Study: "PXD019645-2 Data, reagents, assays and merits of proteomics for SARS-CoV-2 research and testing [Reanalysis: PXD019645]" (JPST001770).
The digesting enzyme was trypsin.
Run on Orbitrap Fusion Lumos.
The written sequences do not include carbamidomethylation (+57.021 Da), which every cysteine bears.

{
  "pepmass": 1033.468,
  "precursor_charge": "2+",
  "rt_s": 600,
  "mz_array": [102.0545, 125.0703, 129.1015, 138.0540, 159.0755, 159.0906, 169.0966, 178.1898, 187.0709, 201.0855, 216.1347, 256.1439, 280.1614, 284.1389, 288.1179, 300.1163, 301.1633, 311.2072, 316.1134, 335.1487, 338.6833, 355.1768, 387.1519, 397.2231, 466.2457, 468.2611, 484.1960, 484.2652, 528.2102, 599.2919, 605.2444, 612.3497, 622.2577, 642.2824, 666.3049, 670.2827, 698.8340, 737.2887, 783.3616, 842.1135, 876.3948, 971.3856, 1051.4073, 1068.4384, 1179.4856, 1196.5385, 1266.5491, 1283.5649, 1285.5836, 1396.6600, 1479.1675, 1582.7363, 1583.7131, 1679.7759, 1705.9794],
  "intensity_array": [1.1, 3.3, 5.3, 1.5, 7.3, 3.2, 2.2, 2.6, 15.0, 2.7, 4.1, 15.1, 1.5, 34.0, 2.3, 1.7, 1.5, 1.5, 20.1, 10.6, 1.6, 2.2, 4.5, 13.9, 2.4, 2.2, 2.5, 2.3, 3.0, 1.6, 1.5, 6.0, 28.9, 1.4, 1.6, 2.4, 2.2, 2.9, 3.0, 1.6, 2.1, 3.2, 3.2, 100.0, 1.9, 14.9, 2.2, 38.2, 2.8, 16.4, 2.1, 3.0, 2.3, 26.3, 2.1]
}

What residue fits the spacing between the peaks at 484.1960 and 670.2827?
The gap equals 186.0867 and corresponds to tryptophan (W), which has a residue mass of 186.0793.

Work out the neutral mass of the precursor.
2064.921 Da, found by subtracting 1.00728 from the m/z and multiplying the difference by 2.

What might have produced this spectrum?
DAEAPWLSKPAYDSAECR (prob. 99%)

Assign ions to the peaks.
335.1487  y2
622.2577  y5
737.2887  y6
971.3856  y8
1068.4384  y9
1196.5385  y10
1283.5649  y11
642.2824  y11++
1396.6600  y12
698.8340  y12++
1582.7363  y13
1679.7759  y14
187.0709  b2
316.1134  b3
387.1519  b4
484.1960  b5
670.2827  b6
783.3616  b7
605.2444  y5-NH3
1051.4073  y9-NH3
1266.5491  y11-NH3
159.0755  a2
288.1179  a3
169.0966  internal AP
201.0855  internal AE
216.1347  internal SK
256.1439  internal PW-CO
284.1389  internal PW
355.1768  internal APW
397.2231  internal PWL
468.2611  internal APWL
612.3497  internal PWLSK
102.0545  imm E
159.0906  imm W

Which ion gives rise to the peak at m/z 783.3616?
m/z 783.3616 represents b7, namely the first 7 residues (DAEAPWL), charge 1+.

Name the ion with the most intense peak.
The peak at m/z 1068.4384 is assigned to y9, which represents the last 9 residues (PAYDSAECR), charge 1+.

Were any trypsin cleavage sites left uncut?
None were missed.